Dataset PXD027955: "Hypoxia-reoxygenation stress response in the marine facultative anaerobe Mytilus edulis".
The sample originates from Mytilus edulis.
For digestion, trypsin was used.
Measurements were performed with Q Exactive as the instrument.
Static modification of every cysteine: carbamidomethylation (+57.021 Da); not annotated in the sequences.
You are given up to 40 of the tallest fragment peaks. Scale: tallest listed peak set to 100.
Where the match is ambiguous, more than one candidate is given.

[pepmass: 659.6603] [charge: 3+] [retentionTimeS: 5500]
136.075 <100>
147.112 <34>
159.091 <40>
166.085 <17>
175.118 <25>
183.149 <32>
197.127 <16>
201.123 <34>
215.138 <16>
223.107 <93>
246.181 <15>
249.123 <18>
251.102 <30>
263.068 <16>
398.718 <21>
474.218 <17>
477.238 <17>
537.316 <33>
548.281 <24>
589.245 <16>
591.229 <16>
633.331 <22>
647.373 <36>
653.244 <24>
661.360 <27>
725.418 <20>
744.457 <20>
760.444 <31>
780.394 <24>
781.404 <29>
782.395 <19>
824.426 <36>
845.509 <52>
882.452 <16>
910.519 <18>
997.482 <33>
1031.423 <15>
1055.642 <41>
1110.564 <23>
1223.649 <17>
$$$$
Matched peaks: [(147.112, "y1"), (246.181, "y2"), (781.404, "y6"), (882.452, "y7"), (997.482, "y8"), (1110.564, "y9"), (1223.649, "y10"), (251.102, "b2"), (223.107, "a2"), (474.218, "internal DTEK"), (136.075, "imm. Y")]
Best candidate: SYVM[Oxidation]QELLDTEKDYVK
Certainty: high
Formula: C87H137N19O31S
Precursor error: +7.2 ppm
Backbone bonds with an ion: 8 of 15
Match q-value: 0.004
Source protein: TRIO (MEDL_15684, A0A8S3QWA5)
Organism: Mytilus edulis
Neutral mass: 1975.959 Da
Order not fixed by the main ion series: S1-Y2, V3-E6, E11-Y14